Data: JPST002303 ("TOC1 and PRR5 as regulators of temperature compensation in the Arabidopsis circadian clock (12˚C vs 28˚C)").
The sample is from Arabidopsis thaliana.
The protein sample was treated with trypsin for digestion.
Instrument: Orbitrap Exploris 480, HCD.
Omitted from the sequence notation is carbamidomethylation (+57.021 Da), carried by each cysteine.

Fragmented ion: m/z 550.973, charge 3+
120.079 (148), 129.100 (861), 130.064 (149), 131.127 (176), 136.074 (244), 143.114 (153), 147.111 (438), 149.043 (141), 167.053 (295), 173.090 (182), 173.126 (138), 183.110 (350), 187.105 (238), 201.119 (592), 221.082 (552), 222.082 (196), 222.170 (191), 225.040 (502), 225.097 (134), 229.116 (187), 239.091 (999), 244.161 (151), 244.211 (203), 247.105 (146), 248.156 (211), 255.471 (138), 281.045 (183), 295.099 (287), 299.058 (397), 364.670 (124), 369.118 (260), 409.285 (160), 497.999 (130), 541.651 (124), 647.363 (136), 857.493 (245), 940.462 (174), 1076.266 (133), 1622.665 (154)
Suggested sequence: EVVEIHSPLQTAVTK
Assignment confidence: 0.90
Formula: C73H123N19O24 | Calculated mass: 1649.8988 Da | Explained intensity: 26% | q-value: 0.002
Marked peaks:
mz,ion
147.111,y1
248.156,y2
647.363,y6
857.493,y8
229.116,b2
129.100,y1-18
201.119,a2